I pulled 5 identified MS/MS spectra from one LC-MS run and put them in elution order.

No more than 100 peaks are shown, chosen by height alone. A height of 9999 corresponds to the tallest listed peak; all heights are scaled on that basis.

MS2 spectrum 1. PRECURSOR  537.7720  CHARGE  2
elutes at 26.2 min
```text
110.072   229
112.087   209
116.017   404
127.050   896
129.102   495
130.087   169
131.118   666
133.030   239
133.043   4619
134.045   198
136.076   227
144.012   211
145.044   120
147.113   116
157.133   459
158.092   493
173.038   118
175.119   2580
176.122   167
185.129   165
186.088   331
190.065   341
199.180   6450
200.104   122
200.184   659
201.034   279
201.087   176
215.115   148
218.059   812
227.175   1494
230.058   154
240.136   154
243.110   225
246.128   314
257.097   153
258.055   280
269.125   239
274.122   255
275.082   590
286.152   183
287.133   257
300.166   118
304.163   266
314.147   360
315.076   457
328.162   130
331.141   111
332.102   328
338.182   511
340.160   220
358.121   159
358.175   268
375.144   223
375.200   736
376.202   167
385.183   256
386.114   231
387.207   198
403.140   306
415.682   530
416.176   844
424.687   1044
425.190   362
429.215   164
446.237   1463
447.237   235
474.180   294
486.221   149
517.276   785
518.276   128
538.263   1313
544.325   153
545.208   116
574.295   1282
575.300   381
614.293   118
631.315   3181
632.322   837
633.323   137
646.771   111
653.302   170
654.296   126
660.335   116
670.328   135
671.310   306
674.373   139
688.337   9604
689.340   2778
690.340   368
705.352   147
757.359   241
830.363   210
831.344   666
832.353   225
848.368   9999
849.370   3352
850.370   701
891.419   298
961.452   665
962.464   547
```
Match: LLC[Carbamidomethyl]GGGAAAER
Posterior probability: 99%
Error: +0.6 ppm
Cleavages seen: 10 of 10
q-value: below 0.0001
Assigned peaks:
- y9, 848.368
- y8, 688.337
- a2, 199.180
- imm C(cam), 133.043
- y9+i, 849.370
- y7, 631.315
- y8+i, 689.340
- y1, 175.119
- b2, 227.175
- y4, 446.237
- y6, 574.295
- y9^2, 424.687
- y9-NH3^2, 416.176
- y7+i, 632.322
- int(C[Carbamidomethyl]G), 218.059
- y5, 517.276
- y3, 375.200
- y9+2i, 850.370
- y9-NH3, 831.344
- y10, 961.452
- a2+i, 200.184
- int(C[Carbamidomethyl]GG), 275.082
- y10+i, 962.464
- y9-H2O^2, 415.682
- y1-NH3, 158.092
- y6+i, 575.300
- y8+2i, 690.340
- y9^2+i, 425.190
- int(C[Carbamidomethyl]G-CO), 190.065
- int(GGA), 186.088
- int(C[Carbamidomethyl]GGG), 332.102
- int(LC[Carbamidomethyl]-CO), 246.128
- y8-NH3, 671.310
- y3-NH3, 358.175
- y2, 304.163
- y2-NH3, 287.133
- int(LC[Carbamidomethyl]), 274.122
- y4+i, 447.237
- y9-NH3+i, 832.353
- int(GGGA), 243.110
- y9-H2O, 830.363
- imm R-NH3, 112.087
- b3, 387.207
- imm C(cam)+i, 134.045
- y2-H2O, 286.152
- int(AE), 201.087
- y3+i, 376.202
- y1+i, 176.122
- y7+2i, 633.323
- y8-H2O, 670.328
- y5+i, 518.276
- int(GAA), 200.104
- y7-NH3, 614.293
- int(LC[Carbamidomethyl]G), 331.141

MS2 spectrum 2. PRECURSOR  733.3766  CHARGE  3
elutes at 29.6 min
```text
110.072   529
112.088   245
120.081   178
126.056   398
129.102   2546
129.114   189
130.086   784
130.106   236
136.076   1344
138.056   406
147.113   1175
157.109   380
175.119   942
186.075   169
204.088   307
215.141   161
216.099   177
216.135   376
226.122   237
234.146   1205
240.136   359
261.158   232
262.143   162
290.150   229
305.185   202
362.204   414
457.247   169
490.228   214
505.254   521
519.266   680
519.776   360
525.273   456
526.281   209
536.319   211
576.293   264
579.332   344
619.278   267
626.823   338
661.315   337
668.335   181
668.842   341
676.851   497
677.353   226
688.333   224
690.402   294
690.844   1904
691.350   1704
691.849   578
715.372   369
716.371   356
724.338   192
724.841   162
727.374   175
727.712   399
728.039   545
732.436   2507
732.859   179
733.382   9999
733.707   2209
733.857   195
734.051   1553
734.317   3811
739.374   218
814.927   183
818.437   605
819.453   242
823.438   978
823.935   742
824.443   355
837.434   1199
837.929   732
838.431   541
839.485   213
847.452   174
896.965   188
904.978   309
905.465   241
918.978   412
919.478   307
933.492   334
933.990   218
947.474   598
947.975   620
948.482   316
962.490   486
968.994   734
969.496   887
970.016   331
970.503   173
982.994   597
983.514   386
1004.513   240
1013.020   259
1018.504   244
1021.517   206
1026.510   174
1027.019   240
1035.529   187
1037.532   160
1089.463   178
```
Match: RPVGQMRPDNTQPPVYGASK
Posterior probability: 99%
Error: +0.8 ppm
Cleavages seen: 11 of 19
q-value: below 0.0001
Assigned peaks:
- prec^3, 733.382
- y1-H2O, 129.102
- b12^2, 690.844
- b12^2+i, 691.350
- imm Y, 136.076
- y2, 234.146
- b15^2, 837.434
- y1, 147.113
- y1-NH3, 130.086
- b15^2+i, 837.929
- b9^2, 519.266
- b17^2+i, 947.975
- y8, 818.437
- b17^2, 947.474
- b18^2, 982.994
- b12^2+2i, 691.849
- prec-NH3^3+i, 728.039
- b15^2+2i, 838.431
- y5, 525.273
- y4, 362.204
- b16^2, 918.978
- prec-NH3^3, 727.712
- y2-H2O, 216.135
- b11^2, 626.823
- b17^2+2i, 948.482
- b16^2+i, 919.478
- b10^2, 576.293
- imm R-NH3, 112.088
- b19^2+i, 1027.019
- y1-H2O+i, 130.106
- b13^2, 739.374
- y5+i, 526.281
- y19^2, 1021.517
- y3, 305.185
- a1, 129.114
- int(GAS), 216.099
- prec-H2O^3, 727.374
- b19^2, 1026.510
- int(PPVY), 457.247
- b9, 1037.532

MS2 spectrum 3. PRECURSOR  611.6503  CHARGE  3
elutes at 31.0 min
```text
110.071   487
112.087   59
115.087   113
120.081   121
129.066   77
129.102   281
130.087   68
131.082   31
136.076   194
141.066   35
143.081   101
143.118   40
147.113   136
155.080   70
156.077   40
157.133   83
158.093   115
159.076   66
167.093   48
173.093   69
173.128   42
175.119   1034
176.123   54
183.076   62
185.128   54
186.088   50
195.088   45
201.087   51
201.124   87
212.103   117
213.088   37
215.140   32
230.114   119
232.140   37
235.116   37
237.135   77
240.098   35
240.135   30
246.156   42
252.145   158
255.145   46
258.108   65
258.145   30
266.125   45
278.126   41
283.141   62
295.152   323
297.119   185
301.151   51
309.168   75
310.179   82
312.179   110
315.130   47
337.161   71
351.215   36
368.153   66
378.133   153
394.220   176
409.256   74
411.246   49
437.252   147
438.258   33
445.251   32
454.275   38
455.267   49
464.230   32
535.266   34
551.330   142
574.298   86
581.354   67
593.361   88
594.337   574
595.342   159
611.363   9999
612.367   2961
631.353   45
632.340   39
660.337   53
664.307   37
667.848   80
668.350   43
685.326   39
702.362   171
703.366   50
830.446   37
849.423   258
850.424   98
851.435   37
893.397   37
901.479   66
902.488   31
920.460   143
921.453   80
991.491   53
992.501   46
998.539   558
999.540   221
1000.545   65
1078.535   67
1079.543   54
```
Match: EANALAAGHPAQASAINAR
Posterior probability: 99%
Error: +0.1 ppm
Cleavages seen: 9 of 18
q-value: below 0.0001
Assigned peaks:
- y1, 175.119
- y10, 998.539
- imm H, 110.071
- y10+i, 999.540
- b3-H2O, 297.119
- y1-NH3, 158.093
- y14^2, 667.848
- int(AAGH), 337.161
- a2, 173.093
- y9, 901.479
- b4-H2O, 368.153
- y10+2i, 1000.545
- b2-H2O, 183.076
- imm R-NH3, 112.087
- y1+i, 176.123
- b2, 201.087
- b3, 315.130
- int(AGH), 266.125
- y6, 631.353
- y14^2+i, 668.350
- y2, 246.156
- y8, 830.446
- y9+i, 902.488
Probable co-eluting peptide: AASAAFQENVGR [z=2] - b2 143.081, b3 230.114, y2 232.140, b4 301.151, y4 445.251, y5 574.298, y7 849.423, y8 920.460, y9 991.491, y10 1078.535

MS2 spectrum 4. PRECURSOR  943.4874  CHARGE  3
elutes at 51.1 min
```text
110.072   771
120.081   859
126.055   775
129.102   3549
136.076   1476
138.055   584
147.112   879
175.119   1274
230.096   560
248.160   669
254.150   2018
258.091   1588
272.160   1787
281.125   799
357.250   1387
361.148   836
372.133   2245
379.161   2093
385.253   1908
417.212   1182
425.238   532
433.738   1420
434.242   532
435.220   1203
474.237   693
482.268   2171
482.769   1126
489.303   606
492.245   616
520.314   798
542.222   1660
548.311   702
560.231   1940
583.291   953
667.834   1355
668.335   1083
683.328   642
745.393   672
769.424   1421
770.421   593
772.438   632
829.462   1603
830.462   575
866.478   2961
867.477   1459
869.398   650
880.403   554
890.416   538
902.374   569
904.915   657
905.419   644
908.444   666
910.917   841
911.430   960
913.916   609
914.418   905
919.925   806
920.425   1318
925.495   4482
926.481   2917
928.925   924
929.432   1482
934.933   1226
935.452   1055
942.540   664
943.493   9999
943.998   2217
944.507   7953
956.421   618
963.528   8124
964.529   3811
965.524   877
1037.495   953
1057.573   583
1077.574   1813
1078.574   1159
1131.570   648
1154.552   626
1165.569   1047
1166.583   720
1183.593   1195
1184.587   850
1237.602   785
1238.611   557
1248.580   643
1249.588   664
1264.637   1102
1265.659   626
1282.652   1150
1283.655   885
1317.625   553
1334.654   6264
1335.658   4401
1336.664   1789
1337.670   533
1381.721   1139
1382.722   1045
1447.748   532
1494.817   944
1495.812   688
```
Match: VKPVEVEEGESVVLPC[Carbamidomethyl]NPPPSAEPLR
Posterior probability: 99%
Error: -0.8 ppm
Cleavages seen: 11 of 25
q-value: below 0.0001
Assigned peaks:
- prec^3, 943.493
- y9, 963.528
- y12, 1334.654
- y12+i, 1335.658
- y9+i, 964.529
- y8, 866.478
- int(PC[Carbamidomethyl]N), 372.133
- y9^2, 482.268
- y3, 385.253
- y10, 1077.574
- y12+2i, 1336.664
- y8+i, 867.477
- y7, 769.424
- y8^2, 433.738
- y12^2, 667.834
- y1, 175.119
- b11, 1183.593
- y10+i, 1078.574
- b12, 1282.652
- b13, 1381.721
- y9^2+i, 482.769
- b12-H2O, 1264.637
- y12^2+i, 668.335
- b11-H2O, 1165.569
- b13+i, 1382.722
- b11-H2O^2, 583.291
- b14, 1494.817
- b12+i, 1283.655
- y9+2i, 965.524
- b11+i, 1184.587
- y11, 1237.602
- b11-H2O+i, 1166.583
- b14+i, 1495.812
- int(PVEVEE), 683.328
- y7+i, 770.421
- y11+i, 1238.611
- y12-NH3, 1317.625
- y12+3i, 1337.670
- y8^2+i, 434.242
- int(PVEV), 425.238
- y13, 1447.748

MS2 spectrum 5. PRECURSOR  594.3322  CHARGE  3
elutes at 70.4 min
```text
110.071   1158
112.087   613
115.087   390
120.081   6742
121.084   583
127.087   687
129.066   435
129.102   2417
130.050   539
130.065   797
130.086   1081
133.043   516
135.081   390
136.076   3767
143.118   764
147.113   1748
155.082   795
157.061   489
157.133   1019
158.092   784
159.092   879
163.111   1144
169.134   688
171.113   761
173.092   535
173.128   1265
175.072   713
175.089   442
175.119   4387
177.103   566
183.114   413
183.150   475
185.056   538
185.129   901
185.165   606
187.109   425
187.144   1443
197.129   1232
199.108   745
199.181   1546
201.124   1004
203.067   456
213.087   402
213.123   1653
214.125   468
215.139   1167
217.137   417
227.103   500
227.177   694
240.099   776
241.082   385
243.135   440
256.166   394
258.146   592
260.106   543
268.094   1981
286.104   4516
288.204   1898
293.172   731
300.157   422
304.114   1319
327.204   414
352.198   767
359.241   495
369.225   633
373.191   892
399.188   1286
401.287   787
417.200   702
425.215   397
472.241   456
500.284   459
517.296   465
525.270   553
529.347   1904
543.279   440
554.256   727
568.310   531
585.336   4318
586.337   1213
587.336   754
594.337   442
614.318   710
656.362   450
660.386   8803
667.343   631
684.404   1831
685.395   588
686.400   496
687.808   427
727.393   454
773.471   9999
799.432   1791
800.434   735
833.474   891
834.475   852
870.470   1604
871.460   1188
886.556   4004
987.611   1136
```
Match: ISEAALAAALADVPELAR
Posterior probability: 98%
Error: +1.0 ppm
Cleavages seen: 10 of 17
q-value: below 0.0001
Assigned peaks:
- y1, 175.119
- y5, 585.336
- y6, 684.404
- y7, 799.432
- y8, 870.470
- a2, 173.128
- y5+i, 586.337
- b2, 201.124
- y1-NH3, 158.092
- y5+2i, 587.336
- y7+i, 800.434
- y5^2, 293.172
- imm R-NH3, 112.087
- y5-NH3, 568.310
- y3, 359.241
- b5, 472.241
- b8, 727.393
- b7, 656.362
- b2-H2O, 183.114

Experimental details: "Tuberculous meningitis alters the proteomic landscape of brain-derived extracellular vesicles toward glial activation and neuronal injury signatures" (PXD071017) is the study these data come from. The origin of the sample is Oryctolagus cuniculus. The sample: material: brain-derived extracellular vesicles. Proteolysis was carried out with trypsin. Mass spectrometer used: Orbitrap Exploris 240.